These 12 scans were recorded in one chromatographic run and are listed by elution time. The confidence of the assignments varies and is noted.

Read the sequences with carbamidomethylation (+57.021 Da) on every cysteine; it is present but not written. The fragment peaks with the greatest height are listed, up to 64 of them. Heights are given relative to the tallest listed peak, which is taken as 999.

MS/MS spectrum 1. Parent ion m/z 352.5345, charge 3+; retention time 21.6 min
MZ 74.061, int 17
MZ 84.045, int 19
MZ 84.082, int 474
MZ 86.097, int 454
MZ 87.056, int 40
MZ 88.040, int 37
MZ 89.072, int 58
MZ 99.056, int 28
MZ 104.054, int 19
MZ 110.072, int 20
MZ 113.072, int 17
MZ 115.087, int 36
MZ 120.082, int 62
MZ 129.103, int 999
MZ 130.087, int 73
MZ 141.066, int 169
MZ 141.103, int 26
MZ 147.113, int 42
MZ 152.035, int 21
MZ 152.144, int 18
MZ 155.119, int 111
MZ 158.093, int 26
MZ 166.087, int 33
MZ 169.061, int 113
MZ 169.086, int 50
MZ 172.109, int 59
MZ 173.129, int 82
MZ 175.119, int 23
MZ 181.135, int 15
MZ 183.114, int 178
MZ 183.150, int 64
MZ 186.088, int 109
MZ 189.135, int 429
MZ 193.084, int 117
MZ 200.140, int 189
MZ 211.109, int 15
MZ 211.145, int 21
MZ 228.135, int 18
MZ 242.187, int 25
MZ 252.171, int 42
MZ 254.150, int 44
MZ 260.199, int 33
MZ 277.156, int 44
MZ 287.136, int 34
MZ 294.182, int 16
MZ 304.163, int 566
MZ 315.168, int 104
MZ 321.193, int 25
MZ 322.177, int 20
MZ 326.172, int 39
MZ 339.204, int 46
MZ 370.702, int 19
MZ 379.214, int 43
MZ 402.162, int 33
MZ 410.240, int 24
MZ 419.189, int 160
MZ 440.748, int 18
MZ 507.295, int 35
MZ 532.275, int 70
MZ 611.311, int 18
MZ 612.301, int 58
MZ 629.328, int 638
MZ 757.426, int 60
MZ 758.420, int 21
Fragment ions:
189.14	y1
304.16	y2
419.19	y3
532.28	y4
629.33	y5
315.17	y5++
757.43	y6
379.21	y6++
186.09	b2
172.11	y1-NH3
287.14	y2-NH3
402.16	y3-NH3
612.30	y5-NH3
370.70	y6-NH3++
169.06	b2-NH3
410.24	b4-NH3
507.30	b5-NH3
254.15	b5-NH3++
158.09	a2
183.15	internal-PL-CO
200.14	internal-NI-CO
211.15	internal-PL
228.14	internal-NI
242.19	internal-IK
326.17	internal-PLD
84.08	imm K-NH3
86.10	imm L/I
87.06	imm N
88.04	imm D
Shortlist:
1) ANIKPLDDR(me): probable
2) ANIKPLDD(me)R: outside chance
Theoretical neutral mass: 1054.5771 Da | Backbone bonds with an ion: 7 of 8

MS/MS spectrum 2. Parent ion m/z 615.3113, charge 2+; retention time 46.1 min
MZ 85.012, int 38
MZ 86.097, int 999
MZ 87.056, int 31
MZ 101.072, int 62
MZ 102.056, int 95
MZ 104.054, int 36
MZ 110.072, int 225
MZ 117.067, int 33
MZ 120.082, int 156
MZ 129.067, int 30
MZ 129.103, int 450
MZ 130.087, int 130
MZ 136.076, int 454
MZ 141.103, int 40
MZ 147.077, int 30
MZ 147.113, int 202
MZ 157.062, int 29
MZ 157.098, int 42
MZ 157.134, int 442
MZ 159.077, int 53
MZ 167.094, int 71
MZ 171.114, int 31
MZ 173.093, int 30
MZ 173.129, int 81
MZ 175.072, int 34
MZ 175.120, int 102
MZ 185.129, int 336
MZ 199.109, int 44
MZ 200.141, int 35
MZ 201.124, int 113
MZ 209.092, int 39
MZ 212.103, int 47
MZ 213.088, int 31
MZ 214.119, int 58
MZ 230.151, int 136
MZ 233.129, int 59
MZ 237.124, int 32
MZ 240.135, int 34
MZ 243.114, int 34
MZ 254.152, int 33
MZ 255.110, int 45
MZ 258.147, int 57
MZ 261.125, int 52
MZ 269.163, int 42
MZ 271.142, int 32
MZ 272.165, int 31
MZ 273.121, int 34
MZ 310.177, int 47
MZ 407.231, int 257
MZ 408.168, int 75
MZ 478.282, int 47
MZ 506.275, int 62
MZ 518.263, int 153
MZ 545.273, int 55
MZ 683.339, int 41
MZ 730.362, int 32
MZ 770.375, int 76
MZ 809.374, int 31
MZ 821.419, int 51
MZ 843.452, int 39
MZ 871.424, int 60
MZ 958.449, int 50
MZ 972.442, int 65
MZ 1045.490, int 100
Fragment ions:
147.11	y1
310.18	y2
407.23	y3
683.34	y5
770.38	y6
871.42	y7
958.45	y8
1045.49	y9
185.13	b2
272.17	b3
129.10	y1-H2O
130.09	y1-NH3
518.26	y4-H2O
254.15	b3-H2O
157.13	a2
147.08	internal-SS-CO
157.06	internal-SS-H2O
159.08	internal-AS
175.07	internal-SS
233.13	internal-PY-CO
261.13	internal-PY
86.10	imm L/I
120.08	imm F
136.08	imm Y
Shortlist:
1) LASSTSFT(fo)PYK: probable
Theoretical neutral mass: 1228.5976 Da | Backbone bonds with an ion: 8 of 10

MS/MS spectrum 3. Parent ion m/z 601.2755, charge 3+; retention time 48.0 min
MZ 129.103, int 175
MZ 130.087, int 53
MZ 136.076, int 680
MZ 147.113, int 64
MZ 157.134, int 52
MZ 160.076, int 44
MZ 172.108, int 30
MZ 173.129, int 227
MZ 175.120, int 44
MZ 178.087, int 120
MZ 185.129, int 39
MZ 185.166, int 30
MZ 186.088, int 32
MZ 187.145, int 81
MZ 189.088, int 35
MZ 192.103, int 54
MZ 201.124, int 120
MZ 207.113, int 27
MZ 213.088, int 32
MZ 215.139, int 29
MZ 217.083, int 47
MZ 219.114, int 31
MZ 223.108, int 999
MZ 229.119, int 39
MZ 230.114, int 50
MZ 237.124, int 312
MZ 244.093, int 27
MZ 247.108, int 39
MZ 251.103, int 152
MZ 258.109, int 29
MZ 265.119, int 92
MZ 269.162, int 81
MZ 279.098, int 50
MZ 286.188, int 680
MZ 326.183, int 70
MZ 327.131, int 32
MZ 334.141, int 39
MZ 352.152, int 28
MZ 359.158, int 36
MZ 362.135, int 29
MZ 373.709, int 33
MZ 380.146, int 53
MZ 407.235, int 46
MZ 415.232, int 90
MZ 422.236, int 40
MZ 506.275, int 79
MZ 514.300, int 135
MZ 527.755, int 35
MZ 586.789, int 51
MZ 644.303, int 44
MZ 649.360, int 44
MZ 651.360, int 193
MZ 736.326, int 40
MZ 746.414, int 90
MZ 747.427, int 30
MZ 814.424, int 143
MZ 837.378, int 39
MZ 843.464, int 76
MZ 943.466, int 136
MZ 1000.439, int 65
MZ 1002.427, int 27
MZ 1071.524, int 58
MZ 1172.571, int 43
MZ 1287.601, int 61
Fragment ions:
286.19	y2
415.23	y3
514.30	y4
651.36	y5
326.18	y5++
814.42	y6
943.47	y7
1071.52	y8
1172.57	y9
586.79	y9++
1287.60	y10
644.30	y10++
251.10	b2
352.15	b3
172.11	y1-NH3
269.16	y2-NH3
527.76	y8-NH3++
334.14	b3-H2O
223.11	a2
189.09	internal-DT-CO
201.12	internal-VE-CO
217.08	internal-DT
229.12	internal-VE
230.11	internal-TQ
237.12	internal-YT-CO
247.11	internal-YT-H2O
258.11	internal-QE
265.12	internal-YT
279.10	internal-YD
359.16	internal-TQE
362.14	internal-TYD-H2O
380.15	internal-TYD
136.08	imm Y
Shortlist:
1) SYTYDTQEYHVEPR(me): favoured

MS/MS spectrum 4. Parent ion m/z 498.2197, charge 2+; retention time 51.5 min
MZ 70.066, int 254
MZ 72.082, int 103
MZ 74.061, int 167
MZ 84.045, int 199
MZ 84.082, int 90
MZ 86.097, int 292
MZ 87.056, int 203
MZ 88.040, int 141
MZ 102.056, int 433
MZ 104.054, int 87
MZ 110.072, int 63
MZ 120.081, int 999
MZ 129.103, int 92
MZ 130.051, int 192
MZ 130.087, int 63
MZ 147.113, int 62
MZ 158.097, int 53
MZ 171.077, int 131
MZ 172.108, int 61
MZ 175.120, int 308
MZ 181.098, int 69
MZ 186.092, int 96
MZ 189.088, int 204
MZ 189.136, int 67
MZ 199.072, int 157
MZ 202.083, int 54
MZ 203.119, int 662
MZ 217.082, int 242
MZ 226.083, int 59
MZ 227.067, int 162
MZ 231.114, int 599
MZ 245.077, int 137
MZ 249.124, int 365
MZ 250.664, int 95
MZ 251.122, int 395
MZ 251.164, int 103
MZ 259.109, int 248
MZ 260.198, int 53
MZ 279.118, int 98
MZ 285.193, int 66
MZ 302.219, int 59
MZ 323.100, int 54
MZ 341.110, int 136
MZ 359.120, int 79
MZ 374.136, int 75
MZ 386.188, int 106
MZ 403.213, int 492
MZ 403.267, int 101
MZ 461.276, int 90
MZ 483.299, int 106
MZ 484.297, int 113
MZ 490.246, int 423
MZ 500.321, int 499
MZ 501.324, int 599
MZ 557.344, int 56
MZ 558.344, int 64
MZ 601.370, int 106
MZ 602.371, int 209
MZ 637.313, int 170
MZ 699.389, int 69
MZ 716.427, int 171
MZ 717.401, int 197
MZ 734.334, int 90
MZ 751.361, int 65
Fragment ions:
175.12	y1
403.21	y3
490.25	y4
637.31	y5
751.36	y6
245.08	b2
359.12	b3
386.19	y3-NH3
734.33	y6-NH3
227.07	b2-H2O
341.11	b3-H2O
88.04	a1
217.08	a2
70.07	imm P
84.05	imm E-H2O
87.06	imm N
102.06	imm E
104.05	imm M
120.08	imm F
Shortlist:
1) (fo)-SENFSPMR: favoured
2) S(fo)ENFSPMR: outside chance

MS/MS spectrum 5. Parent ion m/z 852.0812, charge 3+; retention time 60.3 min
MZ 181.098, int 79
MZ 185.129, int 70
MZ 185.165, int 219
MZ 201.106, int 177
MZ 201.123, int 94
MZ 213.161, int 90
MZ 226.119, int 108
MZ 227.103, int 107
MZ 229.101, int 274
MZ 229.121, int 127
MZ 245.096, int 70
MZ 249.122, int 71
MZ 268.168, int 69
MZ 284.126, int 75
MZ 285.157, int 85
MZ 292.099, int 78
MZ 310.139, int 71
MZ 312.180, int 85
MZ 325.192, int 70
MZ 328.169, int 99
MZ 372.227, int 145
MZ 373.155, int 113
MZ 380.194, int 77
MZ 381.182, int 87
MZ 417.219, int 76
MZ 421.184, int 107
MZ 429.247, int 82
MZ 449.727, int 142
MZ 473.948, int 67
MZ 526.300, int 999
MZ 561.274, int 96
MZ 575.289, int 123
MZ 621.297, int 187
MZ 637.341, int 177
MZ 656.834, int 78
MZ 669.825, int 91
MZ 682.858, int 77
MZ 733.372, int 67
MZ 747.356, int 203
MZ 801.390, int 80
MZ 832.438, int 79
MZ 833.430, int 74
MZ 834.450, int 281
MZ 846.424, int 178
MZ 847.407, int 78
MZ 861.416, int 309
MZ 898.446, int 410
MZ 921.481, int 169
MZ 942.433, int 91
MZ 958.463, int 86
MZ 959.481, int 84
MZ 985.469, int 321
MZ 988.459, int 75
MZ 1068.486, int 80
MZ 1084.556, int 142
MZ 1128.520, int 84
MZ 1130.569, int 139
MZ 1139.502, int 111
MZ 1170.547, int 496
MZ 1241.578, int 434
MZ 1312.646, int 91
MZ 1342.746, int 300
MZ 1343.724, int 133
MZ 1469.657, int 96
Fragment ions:
372.23	y3
429.25	y4
526.30	y5
801.39	y7
898.45	y8
449.73	y8++
985.47	y9
1084.56	y10
1312.65	y12
656.83	y12++
229.12	b2
861.42	b7
958.46	b8
1170.55	b10
1241.58	b11
621.30	b11++
669.83	b12++
1469.66	b13
637.34	y6-NH3
834.45	y8-CH4SO
921.48	y9-CH4SO
201.12	a2
201.11	internal-PM-CO
226.12	internal-QP
227.10	internal-PE
229.10	internal-PM
245.10	internal-PM(ox)
284.13	internal-PDA
310.14	internal-PPD
328.17	internal-PMV
373.16	internal-PM(ox)Q
380.19	internal-QPGP
Shortlist:
1) IDYSRPEPPDAPMVSPM(ox)QPGPQK selected as M+1: secure
Theoretical neutral mass: 2552.2039 Da | Backbone bonds with an ion: 13 of 22

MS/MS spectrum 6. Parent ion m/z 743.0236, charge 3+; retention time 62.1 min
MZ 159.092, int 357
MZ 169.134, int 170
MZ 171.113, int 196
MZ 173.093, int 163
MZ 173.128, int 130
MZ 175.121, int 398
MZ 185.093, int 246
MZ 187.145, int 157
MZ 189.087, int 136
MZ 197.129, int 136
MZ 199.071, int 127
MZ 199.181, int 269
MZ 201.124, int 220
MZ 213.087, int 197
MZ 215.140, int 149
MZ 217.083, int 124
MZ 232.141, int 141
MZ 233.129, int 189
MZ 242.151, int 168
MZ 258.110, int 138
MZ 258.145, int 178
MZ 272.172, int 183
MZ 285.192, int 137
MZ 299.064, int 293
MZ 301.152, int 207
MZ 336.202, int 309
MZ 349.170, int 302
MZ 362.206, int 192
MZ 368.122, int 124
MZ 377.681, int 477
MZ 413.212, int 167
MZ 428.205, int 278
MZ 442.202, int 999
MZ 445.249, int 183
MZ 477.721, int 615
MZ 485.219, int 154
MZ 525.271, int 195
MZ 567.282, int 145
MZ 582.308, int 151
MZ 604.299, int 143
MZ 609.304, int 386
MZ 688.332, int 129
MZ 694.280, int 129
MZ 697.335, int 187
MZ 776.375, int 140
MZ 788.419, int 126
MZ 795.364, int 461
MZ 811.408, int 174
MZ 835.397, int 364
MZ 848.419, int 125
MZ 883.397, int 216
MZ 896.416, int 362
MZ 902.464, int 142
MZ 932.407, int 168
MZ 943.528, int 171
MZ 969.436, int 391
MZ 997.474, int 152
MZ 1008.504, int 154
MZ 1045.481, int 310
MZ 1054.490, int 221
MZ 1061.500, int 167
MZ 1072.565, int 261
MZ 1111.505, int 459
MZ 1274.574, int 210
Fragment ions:
413.21	y3
969.44	y8
485.22	y8++
932.41	b8
1045.48	b9
258.15	y2-H2O
Shortlist:
1) NGLTM(ox)HFDIIVPDDQTHEK selected as M+1: outside chance

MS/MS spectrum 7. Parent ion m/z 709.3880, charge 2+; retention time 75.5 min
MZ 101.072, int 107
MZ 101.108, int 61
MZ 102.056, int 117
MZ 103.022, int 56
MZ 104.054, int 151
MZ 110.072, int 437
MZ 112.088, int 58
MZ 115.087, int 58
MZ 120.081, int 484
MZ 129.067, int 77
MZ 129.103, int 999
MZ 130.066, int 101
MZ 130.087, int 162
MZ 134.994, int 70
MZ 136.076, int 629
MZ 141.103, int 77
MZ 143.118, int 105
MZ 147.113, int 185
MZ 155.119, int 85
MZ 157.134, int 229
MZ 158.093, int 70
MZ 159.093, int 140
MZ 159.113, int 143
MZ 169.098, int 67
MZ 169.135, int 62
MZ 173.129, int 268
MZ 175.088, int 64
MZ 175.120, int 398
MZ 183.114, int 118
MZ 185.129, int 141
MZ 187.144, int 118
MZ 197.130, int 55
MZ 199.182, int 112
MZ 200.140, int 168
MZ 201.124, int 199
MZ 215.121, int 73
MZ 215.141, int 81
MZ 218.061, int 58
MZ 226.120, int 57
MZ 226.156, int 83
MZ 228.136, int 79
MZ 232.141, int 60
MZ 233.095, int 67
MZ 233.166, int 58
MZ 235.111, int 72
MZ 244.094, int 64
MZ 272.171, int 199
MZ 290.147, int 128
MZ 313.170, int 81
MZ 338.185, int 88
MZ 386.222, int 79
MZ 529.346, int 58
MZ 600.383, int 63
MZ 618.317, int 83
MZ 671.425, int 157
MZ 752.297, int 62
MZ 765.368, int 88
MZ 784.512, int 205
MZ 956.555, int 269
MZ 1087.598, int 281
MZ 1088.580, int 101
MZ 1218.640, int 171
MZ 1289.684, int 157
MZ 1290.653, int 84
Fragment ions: nothing assigned
Shortlist: unassigned

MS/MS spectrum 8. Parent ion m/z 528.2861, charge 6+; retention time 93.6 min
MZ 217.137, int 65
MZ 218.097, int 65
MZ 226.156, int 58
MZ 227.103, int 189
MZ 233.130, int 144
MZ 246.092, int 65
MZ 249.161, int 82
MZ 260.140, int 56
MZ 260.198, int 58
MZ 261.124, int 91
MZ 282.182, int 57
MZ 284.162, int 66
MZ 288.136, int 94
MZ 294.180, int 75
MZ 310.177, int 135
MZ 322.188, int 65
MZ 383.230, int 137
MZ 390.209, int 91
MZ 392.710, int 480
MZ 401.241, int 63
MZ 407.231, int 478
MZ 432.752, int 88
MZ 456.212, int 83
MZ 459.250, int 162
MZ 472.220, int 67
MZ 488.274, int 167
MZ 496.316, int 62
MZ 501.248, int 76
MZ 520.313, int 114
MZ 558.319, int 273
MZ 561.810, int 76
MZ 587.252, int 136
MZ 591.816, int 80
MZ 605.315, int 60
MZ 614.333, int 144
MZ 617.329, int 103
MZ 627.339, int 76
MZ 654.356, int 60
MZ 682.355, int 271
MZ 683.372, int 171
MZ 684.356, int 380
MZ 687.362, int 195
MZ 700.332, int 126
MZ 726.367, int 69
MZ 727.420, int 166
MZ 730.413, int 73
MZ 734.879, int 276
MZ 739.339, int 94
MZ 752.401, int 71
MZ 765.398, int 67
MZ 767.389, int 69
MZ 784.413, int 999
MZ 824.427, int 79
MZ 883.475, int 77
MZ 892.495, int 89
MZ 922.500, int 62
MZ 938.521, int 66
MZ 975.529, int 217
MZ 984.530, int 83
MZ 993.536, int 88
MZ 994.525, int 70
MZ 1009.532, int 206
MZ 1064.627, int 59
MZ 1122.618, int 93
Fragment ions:
322.19	y2
459.25	y3
558.32	y4
687.36	y5
784.41	y6
392.71	y6++
883.48	y7
984.53	y8
938.52	y16++
401.24	b4
767.39	y6-NH3
994.53	y17-NH3++
282.18	b3-H2O
383.23	b4-H2O
496.32	b5-H2O
472.22	internal-GREE
682.36	internal-PLGREE
Shortlist:
1) VISTIQTGATWEPLGREEPLTVPEVHFR selected as M+2: probable
Theoretical neutral mass: 3161.6509 Da | Backbone bonds with an ion: 9 of 27

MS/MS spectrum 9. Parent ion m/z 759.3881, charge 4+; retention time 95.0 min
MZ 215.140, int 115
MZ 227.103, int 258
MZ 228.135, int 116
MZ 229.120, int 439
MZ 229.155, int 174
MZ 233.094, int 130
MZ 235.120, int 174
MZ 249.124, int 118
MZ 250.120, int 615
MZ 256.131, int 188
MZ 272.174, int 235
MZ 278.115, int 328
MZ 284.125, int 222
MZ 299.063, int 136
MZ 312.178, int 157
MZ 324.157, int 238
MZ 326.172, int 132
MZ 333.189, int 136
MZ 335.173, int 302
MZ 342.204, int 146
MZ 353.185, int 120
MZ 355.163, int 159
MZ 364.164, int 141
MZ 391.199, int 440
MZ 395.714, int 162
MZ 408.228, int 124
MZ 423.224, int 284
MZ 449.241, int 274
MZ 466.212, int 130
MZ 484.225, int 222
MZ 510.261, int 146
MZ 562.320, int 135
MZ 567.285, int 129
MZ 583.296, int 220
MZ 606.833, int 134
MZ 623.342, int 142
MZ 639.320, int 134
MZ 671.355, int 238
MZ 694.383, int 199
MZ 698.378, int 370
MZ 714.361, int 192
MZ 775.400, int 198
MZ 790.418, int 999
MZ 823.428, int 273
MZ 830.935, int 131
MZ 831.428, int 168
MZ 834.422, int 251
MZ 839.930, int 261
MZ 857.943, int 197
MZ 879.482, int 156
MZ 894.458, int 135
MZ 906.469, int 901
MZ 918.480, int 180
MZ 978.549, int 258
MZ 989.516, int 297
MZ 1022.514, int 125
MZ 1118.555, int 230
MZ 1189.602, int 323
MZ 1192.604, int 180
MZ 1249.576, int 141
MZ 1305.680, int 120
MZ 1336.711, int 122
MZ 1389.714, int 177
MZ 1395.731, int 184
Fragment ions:
312.18	y2
449.24	y3
562.32	y4
790.42	y6
395.71	y6++
918.48	y7
989.52	y8
1118.56	y9
1189.60	y10
1389.71	y12
857.94	y15++
906.47	y16++
278.12	b2
391.20	b3
639.32	b5
250.12	a2
256.13	internal-TPG
324.16	internal-PPE
326.17	internal-PEV
353.19	internal-TPGP
423.22	internal-VPPE
484.23	internal-PGPTM
510.26	internal-PPEVS
583.30	internal-PGPTMV
623.34	internal-PPEVSL
Shortlist:
1) NYLFTPGPTMVPPEVSLAEAQPMIHHR selected as M+2: secure
Theoretical neutral mass: 3031.5048 Da | Backbone bonds with an ion: 14 of 26

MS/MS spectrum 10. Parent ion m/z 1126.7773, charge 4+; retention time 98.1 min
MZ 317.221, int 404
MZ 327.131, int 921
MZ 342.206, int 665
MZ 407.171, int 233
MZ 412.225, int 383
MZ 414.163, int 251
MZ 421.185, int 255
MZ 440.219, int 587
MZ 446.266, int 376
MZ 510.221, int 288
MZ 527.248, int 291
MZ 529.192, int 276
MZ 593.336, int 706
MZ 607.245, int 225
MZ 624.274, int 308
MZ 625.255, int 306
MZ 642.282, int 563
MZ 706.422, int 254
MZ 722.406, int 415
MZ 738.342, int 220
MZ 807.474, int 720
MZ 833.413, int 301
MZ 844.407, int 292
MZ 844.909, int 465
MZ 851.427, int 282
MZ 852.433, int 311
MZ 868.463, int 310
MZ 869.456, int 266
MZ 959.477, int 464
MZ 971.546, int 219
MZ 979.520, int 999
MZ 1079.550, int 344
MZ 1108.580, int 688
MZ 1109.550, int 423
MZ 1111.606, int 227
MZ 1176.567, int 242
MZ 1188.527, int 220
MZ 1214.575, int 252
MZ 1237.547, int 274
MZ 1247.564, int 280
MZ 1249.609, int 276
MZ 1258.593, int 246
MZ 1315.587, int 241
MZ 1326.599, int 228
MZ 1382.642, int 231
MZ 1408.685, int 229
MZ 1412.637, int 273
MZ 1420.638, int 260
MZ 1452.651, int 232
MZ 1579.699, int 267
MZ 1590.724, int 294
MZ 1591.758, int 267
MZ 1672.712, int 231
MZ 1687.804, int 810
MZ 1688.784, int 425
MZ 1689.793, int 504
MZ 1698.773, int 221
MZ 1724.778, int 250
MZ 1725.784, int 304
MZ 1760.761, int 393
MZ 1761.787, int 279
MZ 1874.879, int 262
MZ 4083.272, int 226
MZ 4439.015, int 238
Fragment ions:
317.22	y3
446.27	y4
593.34	y5
706.42	y6
807.47	y7
979.52	y9
1874.88	y33++
342.21	b3
738.34	b7-NH3
851.43	b8-NH3
327.13	internal-PDN
414.16	internal-SPDN
440.22	internal-PDNI
852.43	b8-NH3 iso1
Shortlist:
1) LIDSPDNIWYTDDKDKETSQYGTGAPYGTYEGDTIFEVAK selected as M+1: favoured
2) LIDSPDNIWYTDDKDKETSQ(deam)YGTGAPYGTYEGDTIFEVAK: outside chance

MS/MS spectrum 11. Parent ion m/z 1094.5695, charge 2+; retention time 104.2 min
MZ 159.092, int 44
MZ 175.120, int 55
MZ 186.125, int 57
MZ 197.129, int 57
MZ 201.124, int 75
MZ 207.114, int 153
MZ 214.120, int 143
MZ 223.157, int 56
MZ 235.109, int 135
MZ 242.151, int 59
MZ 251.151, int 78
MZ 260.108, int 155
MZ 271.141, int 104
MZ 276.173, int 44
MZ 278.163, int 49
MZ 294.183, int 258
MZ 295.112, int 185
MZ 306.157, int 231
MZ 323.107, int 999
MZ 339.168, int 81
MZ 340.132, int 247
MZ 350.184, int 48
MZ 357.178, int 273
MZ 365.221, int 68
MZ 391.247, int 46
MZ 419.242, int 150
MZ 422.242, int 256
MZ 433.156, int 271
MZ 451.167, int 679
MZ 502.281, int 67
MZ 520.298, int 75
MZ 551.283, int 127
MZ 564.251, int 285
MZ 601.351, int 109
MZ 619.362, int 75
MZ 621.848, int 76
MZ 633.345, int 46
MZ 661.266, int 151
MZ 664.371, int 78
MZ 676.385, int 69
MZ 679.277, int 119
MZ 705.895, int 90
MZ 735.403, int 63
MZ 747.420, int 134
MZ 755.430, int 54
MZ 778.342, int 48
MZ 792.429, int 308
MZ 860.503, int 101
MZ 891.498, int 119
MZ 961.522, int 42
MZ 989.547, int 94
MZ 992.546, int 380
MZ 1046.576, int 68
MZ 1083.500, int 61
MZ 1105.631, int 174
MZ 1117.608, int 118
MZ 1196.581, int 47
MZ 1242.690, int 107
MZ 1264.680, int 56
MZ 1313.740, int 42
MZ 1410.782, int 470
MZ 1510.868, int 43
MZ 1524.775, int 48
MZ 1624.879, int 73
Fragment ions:
294.18	y2
365.22	y3
422.24	y4
551.28	y5
664.37	y6
735.40	y7
792.43	y8
891.50	y9
992.55	y10
1105.63	y11
1242.69	y12
621.85	y12++
1410.78	y14
705.90	y14++
755.43	y15++
1624.88	y16
323.11	b2
451.17	b3
564.25	b4
679.28	b5
778.34	b6
1083.50	b9
1196.58	b10
276.17	y2-H2O
433.16	b3-H2O
661.27	b5-H2O
295.11	a2
197.13	internal-VP
201.12	internal-TV
223.16	internal-HI-CO
242.15	internal-QI
251.15	internal-HI
260.11	internal-MQ
306.16	internal-PAH
357.18	internal-QID
419.24	internal-PAHI
619.36	internal-PAHITV
Shortlist:
1) (fo)-YMQIDVPAHITVGALEGAFK: favoured

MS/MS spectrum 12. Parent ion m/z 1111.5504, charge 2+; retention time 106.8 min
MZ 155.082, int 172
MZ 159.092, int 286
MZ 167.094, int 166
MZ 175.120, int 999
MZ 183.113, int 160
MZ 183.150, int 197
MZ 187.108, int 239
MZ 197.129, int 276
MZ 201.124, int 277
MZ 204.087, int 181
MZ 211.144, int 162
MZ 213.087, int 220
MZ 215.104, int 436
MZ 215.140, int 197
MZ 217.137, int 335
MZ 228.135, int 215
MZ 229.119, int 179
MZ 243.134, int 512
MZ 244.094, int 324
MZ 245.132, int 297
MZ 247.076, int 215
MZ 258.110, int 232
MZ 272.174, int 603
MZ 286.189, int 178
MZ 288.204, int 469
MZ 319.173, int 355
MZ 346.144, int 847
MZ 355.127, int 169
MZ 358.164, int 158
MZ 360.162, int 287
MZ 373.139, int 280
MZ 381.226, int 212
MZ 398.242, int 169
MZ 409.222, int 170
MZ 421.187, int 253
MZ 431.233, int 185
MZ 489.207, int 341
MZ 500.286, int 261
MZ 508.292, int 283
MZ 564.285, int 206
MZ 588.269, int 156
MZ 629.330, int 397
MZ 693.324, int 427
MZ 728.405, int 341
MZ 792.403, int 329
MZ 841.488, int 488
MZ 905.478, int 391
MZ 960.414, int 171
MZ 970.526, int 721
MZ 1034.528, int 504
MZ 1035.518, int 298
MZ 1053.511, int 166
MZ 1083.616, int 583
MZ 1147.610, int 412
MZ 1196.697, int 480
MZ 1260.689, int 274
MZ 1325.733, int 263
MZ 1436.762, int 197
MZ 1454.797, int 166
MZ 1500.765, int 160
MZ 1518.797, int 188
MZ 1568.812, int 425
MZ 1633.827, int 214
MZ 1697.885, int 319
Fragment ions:
175.12	y1
288.20	y2
564.29	y4
693.32	y5
792.40	y6
905.48	y7
1034.53	y8
1147.61	y9
1260.69	y10
215.10	b2
346.14	b3
588.27	b5
960.41	b8
500.29	y4-CH4SO
629.33	y5-CH4SO
970.53	y8-CH4SO
1083.62	y9-CH4SO
1196.70	y10-CH4SO
1325.73	y11-CH4SO
1500.77	y12-NH3
187.11	a2
355.13	internal-EDQ-H2O
358.16	internal-LED
360.16	internal-DML
373.14	internal-EDQ
489.21	internal-DMLE
Shortlist:
1) VDMLEDQELLELVEM(ox)EIR selected as M+2: secure
Theoretical neutral mass: 2219.0701 Da | Backbone bonds with an ion: 12 of 17

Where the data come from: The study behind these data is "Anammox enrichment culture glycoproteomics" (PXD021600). The study's record names Candidatus Kuenenia stuttgartensis and Candidatus Brocadia sapporoensis. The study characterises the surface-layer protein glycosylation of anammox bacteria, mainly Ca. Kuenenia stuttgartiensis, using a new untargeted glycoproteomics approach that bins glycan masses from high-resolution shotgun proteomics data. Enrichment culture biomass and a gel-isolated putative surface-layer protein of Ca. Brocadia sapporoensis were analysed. Sample conditions: material: enrichment culture biomass. Cleaved with trypsin. Run on Q Exactive, fragmented with HCD.